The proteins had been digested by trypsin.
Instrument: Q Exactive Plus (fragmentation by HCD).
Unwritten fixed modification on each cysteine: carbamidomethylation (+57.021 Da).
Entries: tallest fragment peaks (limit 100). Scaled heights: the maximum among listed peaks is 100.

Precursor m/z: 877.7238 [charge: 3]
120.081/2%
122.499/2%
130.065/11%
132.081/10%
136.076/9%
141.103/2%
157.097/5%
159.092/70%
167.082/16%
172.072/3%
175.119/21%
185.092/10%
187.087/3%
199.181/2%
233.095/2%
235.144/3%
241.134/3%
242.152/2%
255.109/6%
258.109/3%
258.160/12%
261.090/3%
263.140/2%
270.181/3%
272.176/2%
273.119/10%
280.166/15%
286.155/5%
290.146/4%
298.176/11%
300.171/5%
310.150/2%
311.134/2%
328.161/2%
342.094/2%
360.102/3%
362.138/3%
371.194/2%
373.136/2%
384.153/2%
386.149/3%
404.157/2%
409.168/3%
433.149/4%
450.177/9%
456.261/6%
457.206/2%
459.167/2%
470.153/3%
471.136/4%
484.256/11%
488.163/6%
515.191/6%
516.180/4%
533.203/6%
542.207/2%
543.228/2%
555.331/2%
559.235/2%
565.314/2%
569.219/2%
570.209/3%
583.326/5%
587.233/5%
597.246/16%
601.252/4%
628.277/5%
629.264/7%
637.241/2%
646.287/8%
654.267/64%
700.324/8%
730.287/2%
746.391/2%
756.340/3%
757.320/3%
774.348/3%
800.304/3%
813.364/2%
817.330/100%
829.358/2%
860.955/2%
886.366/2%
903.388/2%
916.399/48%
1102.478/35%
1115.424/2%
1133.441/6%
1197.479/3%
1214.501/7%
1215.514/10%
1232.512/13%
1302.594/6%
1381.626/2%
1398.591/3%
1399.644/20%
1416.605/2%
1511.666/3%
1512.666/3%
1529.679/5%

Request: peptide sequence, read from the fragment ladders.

Taking the precursor at m/z 877.7238 with its charge of 3+, we get a neutral mass of 2630.150 Da.

y ions in order from the C-terminus, measured from water plus a proton (19.018):
y1 175.119: +156.101 = R
y2 290.146: +115.027 = D
y3 450.177: +160.031 = C(+57.02)
y4 597.246: +147.069 = F
y5 654.267: +57.021 = G
y6 817.330: +163.063 = Y
y7 916.399: +99.069 = V
y8 1102.478: +186.079 = W
y10 1302.594: +200.116 = a gap that could be L/I + S, or T + V
y11 1399.644: +97.050 = P
Going from the last y ion to the whole peptide (MH+): 1231.51 = a gap of unknown composition

b series | from N-terminus | start H+ (1.007):
b2 172.072: +171.065 = a gap that could be G + N
b3 273.119: +101.047 = T
b4 404.157: +131.038 = M
b5 533.203: +129.046 = E
b6 646.287: +113.084 = L/I
b7 774.348: +128.061 = Q
b8 903.388: +129.040 = E
b10 1133.441: +230.053 = maybe D + D
b11 1232.512: +99.071 = V
b13 1416.605: +184.093 = a gap that could be P + S
b14 1529.679: +113.074 = L/I

The complement of y 1302.594 lies 87.03 from b 1416.605: S

Partial sequence: [gap 171.065]TMELQE[gap 230.053]VPSLWVYGFCDR. Read L as L or I.

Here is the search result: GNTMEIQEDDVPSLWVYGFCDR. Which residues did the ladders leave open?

171.065: GN, 171.064 by calculation
230.053: DD, 230.054 by calculation
Calculated mass 2630.142 Da; observed 2630.150 Da.

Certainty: 99%
Explained peaks:
  120.081 imm F
  136.076 imm Y
  157.097 internal PS-CO
  159.092 imm W
  167.082 internal PS-H2O
  172.072 b2
  175.119 y1
  185.092 internal PS
  233.095 internal TM
  235.144 internal VY-CO
  242.152 internal IQ
  255.109 b3-H2O
  258.109 internal QE
  258.160 internal WV-CO
  261.090 internal ME
  263.140 internal VY
  272.176 internal LW-CO
  273.119 b3
  280.166 internal PSL-H2O
  286.155 internal WV
  290.146 y2
  298.176 internal PSL
  300.171 internal LW
  342.094 internal EDD-H2O
  360.102 internal EDD
  362.138 internal TME
  371.194 internal EIQ
  373.136 internal QED
  386.149 b4-H2O
  404.157 b4
  409.168 y6 2+
  433.149 y3-NH3
  450.177 y3
  484.256 internal PSLW
  488.163 internal QEDD
  515.191 b5-H2O
  516.180 b5-NH3
  533.203 b5
  543.228 y8-NH3 2+
  583.326 internal PSLWV
  597.246 y4
  628.277 b6-H2O
  629.264 b6-NH3
  637.241 y5-NH3
  646.287 b6
  654.267 y5
  700.324 y11 2+
  746.391 internal PSLWVY
  756.340 b7-H2O
  757.320 b7-NH3
  774.348 b7
  800.304 y6-NH3
  817.330 y6
  886.366 b8-NH3
  903.388 b8
  916.399 y7
  1102.478 y8
  1115.424 b10-H2O
  1133.441 b10
  1214.501 b11-H2O
  1232.512 b11
  1302.594 y10
  1381.626 y11-H2O
  1398.591 b13-H2O
  1399.644 y11
  1416.605 b13
  1511.666 b14-H2O
  1512.666 b14-NH3
  1529.679 b14